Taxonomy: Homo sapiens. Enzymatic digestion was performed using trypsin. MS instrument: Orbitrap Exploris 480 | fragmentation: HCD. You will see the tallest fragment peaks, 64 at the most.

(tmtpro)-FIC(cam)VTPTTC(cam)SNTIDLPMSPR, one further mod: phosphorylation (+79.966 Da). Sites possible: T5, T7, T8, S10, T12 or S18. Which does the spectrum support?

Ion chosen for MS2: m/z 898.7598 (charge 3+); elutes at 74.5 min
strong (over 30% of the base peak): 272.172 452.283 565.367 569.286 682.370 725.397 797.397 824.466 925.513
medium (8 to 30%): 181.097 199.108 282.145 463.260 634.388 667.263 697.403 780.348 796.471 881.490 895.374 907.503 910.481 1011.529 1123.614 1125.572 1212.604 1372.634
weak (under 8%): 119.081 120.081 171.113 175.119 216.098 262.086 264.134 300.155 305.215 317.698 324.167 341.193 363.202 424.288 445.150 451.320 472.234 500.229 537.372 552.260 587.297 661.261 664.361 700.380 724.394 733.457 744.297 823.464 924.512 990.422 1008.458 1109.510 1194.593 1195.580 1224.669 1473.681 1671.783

Evidence: y5 at 667.263, y6 at 780.348 and y7 at 895.374. Fits S18. Does not fit T12. The observation of y5 at 667.263, y6 at 780.348 and y7 at 895.374 is consistent with S18 and inconsistent with S10. There is a fit between y5 at 667.263, y6 at 780.348 and y7 at 895.374 and S18, and none between y5 at 667.263, y6 at 780.348 and y7 at 895.374 and T8. S18 is the modified position, so the peptide reads (tmtpro)-FIC(cam)VTPTTC(cam)SNTIDLPMS(ph)PR.

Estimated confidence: very strong
Explained peaks:
- 175.119: y1
- 272.172: y2
- 667.263: y5
- 780.348: y6
- 895.374: y7
- 1008.458: y8
- 1109.510: y9
- 452.283: b1
- 565.367: b2
- 725.397: b3
- 824.466: b4
- 925.513: b5
- 1123.614: b7
- 1224.669: b8
- 341.193: y3-H3PO4
- 472.234: y4-H3PO4
- 569.286: y5-H3PO4
- 682.370: y6-H3PO4
- 797.397: y7-H3PO4
- 910.481: y8-H3PO4
- 1011.529: y9-H3PO4
- 1125.572: y10-H3PO4
- 1212.604: y11-H3PO4
- 1372.634: y12-H3PO4
- 1473.681: y13-H3PO4
- 1671.783: y15-H3PO4
- 907.503: b5-H2O
- 424.288: a1
- 537.372: a2
- 697.403: a3
- 796.471: a4
- 171.113: internal-TP-CO
- 181.097: internal-TP-H2O
- 199.108: internal-TP
- 216.098: internal-NT
- 262.086: internal-TC(cam)
- 282.145: internal-TPT-H2O
- 300.155: internal-TPT
- 661.261: internal-PTTC(cam)SN
- 120.081: imm F
- 305.215: cleaved tag